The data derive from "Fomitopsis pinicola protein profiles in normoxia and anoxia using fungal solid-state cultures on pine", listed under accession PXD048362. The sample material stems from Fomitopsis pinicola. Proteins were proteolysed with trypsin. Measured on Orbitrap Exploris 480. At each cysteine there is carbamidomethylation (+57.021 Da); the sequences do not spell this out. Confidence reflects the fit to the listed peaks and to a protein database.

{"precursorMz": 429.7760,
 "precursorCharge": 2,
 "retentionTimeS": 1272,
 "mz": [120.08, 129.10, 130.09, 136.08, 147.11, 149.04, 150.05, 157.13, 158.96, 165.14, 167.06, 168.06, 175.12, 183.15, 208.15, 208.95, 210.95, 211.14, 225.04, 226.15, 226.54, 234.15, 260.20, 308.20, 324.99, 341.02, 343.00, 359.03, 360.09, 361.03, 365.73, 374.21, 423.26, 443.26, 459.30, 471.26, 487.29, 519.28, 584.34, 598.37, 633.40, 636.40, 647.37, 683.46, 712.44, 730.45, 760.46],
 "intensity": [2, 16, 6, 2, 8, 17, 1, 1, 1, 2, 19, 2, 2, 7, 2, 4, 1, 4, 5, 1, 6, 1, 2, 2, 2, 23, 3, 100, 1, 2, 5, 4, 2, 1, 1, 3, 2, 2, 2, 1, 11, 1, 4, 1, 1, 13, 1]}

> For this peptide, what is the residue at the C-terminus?
Residue: lysine (K).

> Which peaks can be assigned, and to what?
147.11 -> y1 +K, 260.20 -> y2 +L, 423.26 -> y3 +Y, 633.40 -> y5 +PL, 730.45 -> y6 +P, 365.73 -> y6^2, 226.15 -> b2 +KP, 712.44 -> b6, 129.10 -> y1-H2O, 130.09 -> y1-NH3, 208.15 -> b2-H2O, 136.08 -> Imm-Y

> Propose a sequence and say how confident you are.
  KPPLYLK, probability 0.98

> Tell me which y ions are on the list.
y1, y2, y3, y5 and y6.

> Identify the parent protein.
Fumarylacetoacetate hydrolase (DAEQUDRAFT_687487, A0A165S4Z1, Daedalea quercina), residues 268 to 274; number of other genes with the same peptide: 1.

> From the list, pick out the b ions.
b2 and b6.

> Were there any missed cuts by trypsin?
Zero missed sites.